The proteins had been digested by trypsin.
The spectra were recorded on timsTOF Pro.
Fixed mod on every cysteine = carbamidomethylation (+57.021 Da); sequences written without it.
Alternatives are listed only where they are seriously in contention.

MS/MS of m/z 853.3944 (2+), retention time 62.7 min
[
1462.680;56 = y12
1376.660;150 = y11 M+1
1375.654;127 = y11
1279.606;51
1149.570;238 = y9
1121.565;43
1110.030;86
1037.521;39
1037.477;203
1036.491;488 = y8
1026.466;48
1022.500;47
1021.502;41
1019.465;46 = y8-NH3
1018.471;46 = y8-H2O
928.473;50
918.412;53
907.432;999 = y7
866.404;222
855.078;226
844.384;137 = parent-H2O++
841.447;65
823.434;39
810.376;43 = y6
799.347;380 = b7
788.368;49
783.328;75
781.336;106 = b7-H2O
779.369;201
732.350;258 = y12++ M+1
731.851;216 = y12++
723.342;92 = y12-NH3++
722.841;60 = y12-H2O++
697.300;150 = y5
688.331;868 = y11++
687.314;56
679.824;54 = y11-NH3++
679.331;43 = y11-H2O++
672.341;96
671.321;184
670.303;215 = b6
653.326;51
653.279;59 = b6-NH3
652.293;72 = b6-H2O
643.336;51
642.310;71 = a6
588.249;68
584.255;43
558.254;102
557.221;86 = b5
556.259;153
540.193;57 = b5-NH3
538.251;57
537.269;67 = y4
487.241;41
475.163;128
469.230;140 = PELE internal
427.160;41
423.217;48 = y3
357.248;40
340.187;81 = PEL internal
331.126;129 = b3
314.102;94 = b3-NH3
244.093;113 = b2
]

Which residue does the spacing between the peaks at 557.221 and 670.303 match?
The two peaks differ by 113.082; this matches leucine or isoleucine (L/I), residue mass 113.084.

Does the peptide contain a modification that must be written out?
No modifications to list.

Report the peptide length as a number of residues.
It has 14 residues.

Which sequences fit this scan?
DQSPELEPLCNEFK
Est. probability: 99%
Not ruled out: none in contention
Likely also present: GQSGDLLGLSPTDYAGR [z=2] - 558.254: b6; 779.369: y7; 841.447: b9; 866.404: y8; 928.473: b10